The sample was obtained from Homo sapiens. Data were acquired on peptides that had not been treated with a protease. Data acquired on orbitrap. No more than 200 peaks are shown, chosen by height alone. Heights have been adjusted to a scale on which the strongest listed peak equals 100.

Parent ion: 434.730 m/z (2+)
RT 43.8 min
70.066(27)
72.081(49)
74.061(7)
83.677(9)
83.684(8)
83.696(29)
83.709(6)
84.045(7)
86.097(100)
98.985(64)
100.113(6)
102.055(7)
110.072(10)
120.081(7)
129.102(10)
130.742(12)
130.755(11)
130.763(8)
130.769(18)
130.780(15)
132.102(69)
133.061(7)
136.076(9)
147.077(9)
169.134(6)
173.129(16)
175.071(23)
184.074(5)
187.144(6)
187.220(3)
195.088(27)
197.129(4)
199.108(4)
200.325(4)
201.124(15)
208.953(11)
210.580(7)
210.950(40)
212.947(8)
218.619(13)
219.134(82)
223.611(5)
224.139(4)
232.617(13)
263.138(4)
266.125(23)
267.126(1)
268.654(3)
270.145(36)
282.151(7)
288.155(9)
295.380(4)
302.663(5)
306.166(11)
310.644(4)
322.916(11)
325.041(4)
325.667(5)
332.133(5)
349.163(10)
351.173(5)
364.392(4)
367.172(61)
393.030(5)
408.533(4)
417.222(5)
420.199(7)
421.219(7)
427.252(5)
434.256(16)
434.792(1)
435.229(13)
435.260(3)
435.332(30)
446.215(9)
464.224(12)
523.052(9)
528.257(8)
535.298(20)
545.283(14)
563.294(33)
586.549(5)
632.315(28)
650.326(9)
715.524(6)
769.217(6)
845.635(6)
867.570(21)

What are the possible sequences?
* GHATPVSSL, probability 99%

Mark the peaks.
mz,ion
70.066,Imm-P
72.081,Imm-V
74.061,Imm-T
86.097,Imm-L/I
110.072,Imm-H
132.102,y1
147.077,SS-CO internal
169.134,PV-CO internal
175.071,SS internal
195.088,b2
197.129,PV internal
199.108,TP internal
201.124,y2-H2O
219.134,y2
223.611,b5-H2O^2+
232.617,b5^2+
266.125,b3
267.126,b3 13C
270.145,ATP internal
282.151,b6^2+
288.155,y3-H2O
306.166,y3
325.667,b7^2+
349.163,b4-H2O
367.172,b4
446.215,b5-H2O
464.224,b5
535.298,a6
545.283,b6-H2O
563.294,b6
632.315,b7-H2O
650.326,b7

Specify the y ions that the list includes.
y1, y2 and y3.